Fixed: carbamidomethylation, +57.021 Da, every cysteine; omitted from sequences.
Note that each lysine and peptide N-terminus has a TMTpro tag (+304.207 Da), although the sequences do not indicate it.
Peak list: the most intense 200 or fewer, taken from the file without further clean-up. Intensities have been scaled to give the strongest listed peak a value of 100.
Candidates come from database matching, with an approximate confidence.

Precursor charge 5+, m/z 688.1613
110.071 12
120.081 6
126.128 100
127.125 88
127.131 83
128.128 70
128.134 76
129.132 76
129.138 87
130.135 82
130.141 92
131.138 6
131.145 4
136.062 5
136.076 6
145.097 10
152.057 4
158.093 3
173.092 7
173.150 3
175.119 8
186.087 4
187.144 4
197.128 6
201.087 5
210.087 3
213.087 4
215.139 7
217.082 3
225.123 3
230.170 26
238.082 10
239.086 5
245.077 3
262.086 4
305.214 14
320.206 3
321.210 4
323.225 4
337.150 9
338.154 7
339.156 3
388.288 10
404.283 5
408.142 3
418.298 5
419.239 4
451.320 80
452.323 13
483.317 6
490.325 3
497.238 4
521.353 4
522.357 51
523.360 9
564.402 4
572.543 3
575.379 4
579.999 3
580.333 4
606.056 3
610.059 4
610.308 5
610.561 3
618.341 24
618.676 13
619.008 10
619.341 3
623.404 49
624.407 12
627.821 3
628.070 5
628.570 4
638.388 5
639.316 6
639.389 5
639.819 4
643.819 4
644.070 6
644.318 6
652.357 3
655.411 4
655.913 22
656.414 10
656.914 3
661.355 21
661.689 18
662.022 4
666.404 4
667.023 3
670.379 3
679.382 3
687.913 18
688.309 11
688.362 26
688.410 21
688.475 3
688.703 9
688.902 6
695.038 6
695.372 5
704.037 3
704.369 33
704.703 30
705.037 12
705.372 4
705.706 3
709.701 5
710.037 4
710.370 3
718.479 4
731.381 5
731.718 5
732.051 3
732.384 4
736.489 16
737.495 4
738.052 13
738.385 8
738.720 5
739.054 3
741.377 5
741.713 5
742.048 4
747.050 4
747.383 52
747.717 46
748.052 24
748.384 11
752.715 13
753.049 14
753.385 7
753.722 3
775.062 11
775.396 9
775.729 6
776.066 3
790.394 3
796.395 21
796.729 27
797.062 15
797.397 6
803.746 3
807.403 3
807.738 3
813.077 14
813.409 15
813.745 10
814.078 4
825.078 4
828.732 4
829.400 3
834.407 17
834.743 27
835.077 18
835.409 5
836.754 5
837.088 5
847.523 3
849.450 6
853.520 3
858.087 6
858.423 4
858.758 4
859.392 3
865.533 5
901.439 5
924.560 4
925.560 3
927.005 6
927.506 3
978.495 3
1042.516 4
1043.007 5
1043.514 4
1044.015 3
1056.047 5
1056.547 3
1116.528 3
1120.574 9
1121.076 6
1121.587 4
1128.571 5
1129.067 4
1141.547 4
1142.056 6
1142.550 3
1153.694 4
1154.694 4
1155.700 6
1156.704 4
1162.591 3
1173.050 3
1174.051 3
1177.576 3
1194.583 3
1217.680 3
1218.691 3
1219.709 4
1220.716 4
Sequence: VKEMNERLEDEEEM[Oxidation]NAELTAK
ID confidence: 98%
Formula: C126[13C]21H245N31[15N]6O51S2 | Explained intensity: 69% | Backbone bonds with an ion: 15 of 20 | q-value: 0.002 | Precursor neutral mass: 3435.770 Da | Residues the ladder does not order: K2-E3, M4-E6, R7-E9
Ion assignments: y1 (451.32); y2 (522.36); y3 (623.40); y4 (736.49); y5 (865.53); b1 (404.28); b3 2+ (483.32); b6 2+ (670.38); b9 3+ (580.00); b10 2+ (927.01); b10 3+ (618.34); b11 3+ (661.36); b12 2+ (1056.05); b12 3+ (704.37); b13 2+ (1120.57); b13 3+ (747.38); b14 3+ (796.40); b15 3+ (834.41); b16 3+ (858.09); y4-H2O (718.48); y5-H2O (847.52); int(TA-CO) (145.10); int(NA-CO) (158.09); int(TA) (173.09); int(NA) (186.09); int(LT-CO) (187.14); int(LT-H2O) (197.13); int(AE) (201.09); int(LT) (215.14); int(ED-CO) (217.08); int(ED) (245.08); int(M[Oxidation]N) (262.09); cleaved tag (305.21); reporter (126.13); reporter (127.13); reporter (127.13); reporter (128.13); reporter (128.13); reporter (129.13); reporter (129.14); reporter (130.14); reporter (130.14); reporter (131.14); reporter (131.15); y1 isotope (452.32); y2 isotope (523.36); b9 3+ isotope (580.33); b10 3+ isotope (618.68); b10 3+ 2nd isotope (619.01); b10 3+ 3rd isotope (619.34); y3 isotope (624.41); b11 3+ isotope (661.69); b11 3+ 2nd isotope (662.02); b12 3+ isotope (704.70); b12 3+ 2nd isotope (705.04); b12 3+ 3rd isotope (705.37); y4 isotope (737.50); b13 3+ isotope (747.72); b13 3+ 2nd isotope (748.05); b13 3+ 3rd isotope (748.38); b14 3+ isotope (796.73); b14 3+ 2nd isotope (797.06); b14 3+ 3rd isotope (797.40); b15 3+ isotope (834.74); b15 3+ 2nd isotope (835.08); b15 3+ 3rd isotope (835.41); b16 3+ isotope (858.42); b16 3+ 2nd isotope (858.76); b10 2+ isotope (927.51); b12 2+ isotope (1056.55); b13 2+ isotope (1121.08); b13 2+ 2nd isotope (1121.59)

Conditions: Sample species: Homo sapiens. Proteins were subjected to digestion with trypsin. Instrument: Orbitrap Exploris 480; fragmentation: HCD.